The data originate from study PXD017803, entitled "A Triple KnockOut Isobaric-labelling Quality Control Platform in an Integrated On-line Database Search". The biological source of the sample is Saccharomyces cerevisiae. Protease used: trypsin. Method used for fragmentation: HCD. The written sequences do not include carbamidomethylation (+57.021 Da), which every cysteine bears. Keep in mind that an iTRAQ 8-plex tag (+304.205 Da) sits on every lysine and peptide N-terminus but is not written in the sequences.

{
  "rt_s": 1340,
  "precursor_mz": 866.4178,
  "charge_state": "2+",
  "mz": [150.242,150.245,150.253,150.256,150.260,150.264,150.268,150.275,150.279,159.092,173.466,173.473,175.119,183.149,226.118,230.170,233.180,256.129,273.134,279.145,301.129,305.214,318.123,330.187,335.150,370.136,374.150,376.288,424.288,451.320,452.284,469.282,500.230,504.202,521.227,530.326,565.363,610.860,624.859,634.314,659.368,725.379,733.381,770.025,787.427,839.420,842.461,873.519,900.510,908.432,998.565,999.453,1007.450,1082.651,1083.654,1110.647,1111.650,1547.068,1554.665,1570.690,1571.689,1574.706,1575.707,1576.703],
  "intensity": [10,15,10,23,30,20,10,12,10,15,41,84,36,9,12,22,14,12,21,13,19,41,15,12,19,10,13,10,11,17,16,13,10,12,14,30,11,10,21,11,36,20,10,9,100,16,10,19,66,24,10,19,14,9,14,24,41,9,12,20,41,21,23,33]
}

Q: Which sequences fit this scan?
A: FGSENCVLWCR (0.99)

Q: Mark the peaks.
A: 305.214 whole tag, 175.119 y1, 725.379 b4, 335.150 y2, 999.453 b6, 839.420 b5, 452.284 b1, 318.123 y2-NH3, 159.092 immonium W, 1007.450 y7, 521.227 y3, 504.202 y3-NH3, 634.314 y4, 424.288 a1, 733.381 y5

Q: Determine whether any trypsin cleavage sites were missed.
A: None.

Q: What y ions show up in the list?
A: y1, y2, y3, y4, y5 and y7.

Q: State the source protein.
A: Epsin-1 (ENT1, Q12518), residues 86 to 96; it is shared, with other genes numbering 1.